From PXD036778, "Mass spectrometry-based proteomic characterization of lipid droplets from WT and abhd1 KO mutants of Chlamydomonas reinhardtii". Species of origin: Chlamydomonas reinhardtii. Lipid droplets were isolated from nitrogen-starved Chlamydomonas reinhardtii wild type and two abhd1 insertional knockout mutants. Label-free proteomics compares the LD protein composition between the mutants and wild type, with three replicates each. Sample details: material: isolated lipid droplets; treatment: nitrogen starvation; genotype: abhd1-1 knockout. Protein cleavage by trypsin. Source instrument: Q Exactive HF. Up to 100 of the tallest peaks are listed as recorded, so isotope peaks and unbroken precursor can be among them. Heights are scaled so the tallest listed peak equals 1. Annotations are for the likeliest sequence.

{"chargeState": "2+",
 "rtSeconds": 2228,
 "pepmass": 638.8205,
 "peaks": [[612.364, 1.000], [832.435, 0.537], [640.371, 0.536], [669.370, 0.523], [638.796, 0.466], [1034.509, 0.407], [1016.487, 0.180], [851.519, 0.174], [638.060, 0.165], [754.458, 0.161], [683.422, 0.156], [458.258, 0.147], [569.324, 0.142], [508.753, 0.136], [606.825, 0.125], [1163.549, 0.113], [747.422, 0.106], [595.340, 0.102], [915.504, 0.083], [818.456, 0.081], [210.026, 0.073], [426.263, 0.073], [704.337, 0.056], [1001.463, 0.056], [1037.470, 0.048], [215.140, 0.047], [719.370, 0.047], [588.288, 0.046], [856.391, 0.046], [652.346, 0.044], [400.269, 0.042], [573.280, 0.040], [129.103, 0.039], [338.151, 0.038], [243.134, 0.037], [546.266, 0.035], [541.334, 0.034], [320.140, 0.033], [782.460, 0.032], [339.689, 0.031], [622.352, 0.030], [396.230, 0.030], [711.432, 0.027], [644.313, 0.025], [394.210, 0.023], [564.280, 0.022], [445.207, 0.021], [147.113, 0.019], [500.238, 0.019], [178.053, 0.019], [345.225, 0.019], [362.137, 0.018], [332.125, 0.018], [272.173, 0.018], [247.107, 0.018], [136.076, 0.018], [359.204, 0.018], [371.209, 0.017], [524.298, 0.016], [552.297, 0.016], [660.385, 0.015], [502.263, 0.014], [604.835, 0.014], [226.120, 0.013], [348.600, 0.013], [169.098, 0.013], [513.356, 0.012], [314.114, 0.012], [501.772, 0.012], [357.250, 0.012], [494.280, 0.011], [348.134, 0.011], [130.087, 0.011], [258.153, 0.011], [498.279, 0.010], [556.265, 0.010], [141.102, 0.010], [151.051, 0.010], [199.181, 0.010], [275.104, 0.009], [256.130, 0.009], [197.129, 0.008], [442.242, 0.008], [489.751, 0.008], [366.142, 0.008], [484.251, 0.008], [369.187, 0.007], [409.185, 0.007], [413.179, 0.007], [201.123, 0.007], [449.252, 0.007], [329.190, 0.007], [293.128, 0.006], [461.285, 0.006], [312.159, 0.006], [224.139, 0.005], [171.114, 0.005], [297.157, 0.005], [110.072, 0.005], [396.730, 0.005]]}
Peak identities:
y1 147.113
y3 357.250
y4 513.356
y5 660.385
y6 747.422
y7 818.456
y8 915.504
y8(2+) 458.258
y9(2+) 501.772
b2 275.104
b3 362.137
y1-H2O 129.103
y1-NH3 130.087
y6-CH4SO 683.422
y7-CH4SO 754.458
y8-H2O(2+) 449.252
b8-CH4SO 856.391
a2 247.107
precursor-CH4SO(2+) 606.825
Y immonium 136.076
Likeliest peptide: (pyro)-QYSPASM(ox)RPIK (prob. 90%)
Elemental formula: C56H89N15O17S; Mass error: -1.3 ppm; Share of listed intensity explained: 16%; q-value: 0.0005; Source protein: Uncharacterized protein (CHLRE_07g338050v5, A8JCE9); Position in protein: 356-366; Organism: Chlamydomonas reinhardtii; Residues the ladder does not order: Q1-Y2, P9-I10